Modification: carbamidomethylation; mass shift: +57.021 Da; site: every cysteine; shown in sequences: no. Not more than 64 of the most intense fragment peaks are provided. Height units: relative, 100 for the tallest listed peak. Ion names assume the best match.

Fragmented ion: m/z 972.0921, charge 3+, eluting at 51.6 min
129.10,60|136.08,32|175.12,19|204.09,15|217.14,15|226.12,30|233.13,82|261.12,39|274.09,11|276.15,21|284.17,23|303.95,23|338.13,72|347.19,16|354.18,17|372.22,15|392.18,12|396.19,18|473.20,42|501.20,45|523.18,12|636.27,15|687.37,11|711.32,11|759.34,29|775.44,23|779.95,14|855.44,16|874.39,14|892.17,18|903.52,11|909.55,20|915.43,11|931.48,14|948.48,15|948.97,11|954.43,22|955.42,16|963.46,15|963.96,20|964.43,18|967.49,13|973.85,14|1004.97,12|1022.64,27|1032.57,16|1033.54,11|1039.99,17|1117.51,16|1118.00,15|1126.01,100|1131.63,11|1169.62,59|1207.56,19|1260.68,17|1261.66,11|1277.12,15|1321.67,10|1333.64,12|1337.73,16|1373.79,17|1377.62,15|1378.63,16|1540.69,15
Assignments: y6 at 759.34 | y7 at 915.43 | y11 at 1377.62 | y12 at 1540.69 | y18²⁺ at 1126.01 | y19²⁺ at 1207.56 | b3 at 338.13 | b4 at 501.20 | y18-NH3²⁺ at 1117.51 | b18-H2O²⁺ at 1118.00 | a4 at 473.20 | internal PQQ at 354.18 | internal PQQYGH at 711.32 | immonium Y at 136.08 | y11 M+1 at 1378.63
Proposed peptides:
  (pyro)-QEPYYPQQYGHYGYNQRPPYGYY, 90%
Modifications: cyclisation to pyroglutamate on the N-terminus; Calculated monoisotopic mass: 2913.2459 Da; Order not shown by the fragments: Q1-P3, P6-H11, G13-Q16, P18-Y23

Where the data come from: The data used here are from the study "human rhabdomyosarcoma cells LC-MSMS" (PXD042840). The sample was prepared from Homo sapiens. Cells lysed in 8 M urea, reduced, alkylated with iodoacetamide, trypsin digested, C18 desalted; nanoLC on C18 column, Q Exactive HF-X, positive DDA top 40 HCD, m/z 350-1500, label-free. Experimental condition: run type: blank. The proteins underwent trypsin digestion. Method used for fragmentation: HCD.